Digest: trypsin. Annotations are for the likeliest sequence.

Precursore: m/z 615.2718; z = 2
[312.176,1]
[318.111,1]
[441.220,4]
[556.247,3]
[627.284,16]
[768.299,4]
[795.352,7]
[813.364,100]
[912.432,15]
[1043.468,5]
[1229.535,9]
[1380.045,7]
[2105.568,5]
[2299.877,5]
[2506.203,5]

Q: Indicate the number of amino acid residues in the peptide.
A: The peptide has 10 residues.

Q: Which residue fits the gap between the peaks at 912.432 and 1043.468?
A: They sit 131.036 apart, and that matches methionine (M) (residue mass 131.040).

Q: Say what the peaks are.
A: 312.176 -> y2 +HR, 441.220 -> y3 +E, 556.247 -> y4 +D, 627.284 -> y5 +A, 813.364 -> y6 +W, 912.432 -> y7 +V, 1043.468 -> y8 +M, 318.111 -> b3 +GEM, 795.352 -> y6-H2O, 1229.535 -> parent

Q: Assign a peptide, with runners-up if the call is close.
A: GEMVWADEHR
Match confidence: 99%

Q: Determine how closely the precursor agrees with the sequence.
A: The error is -0.4 ppm relative to the theoretical m/z of 615.2720.

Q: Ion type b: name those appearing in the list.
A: b3.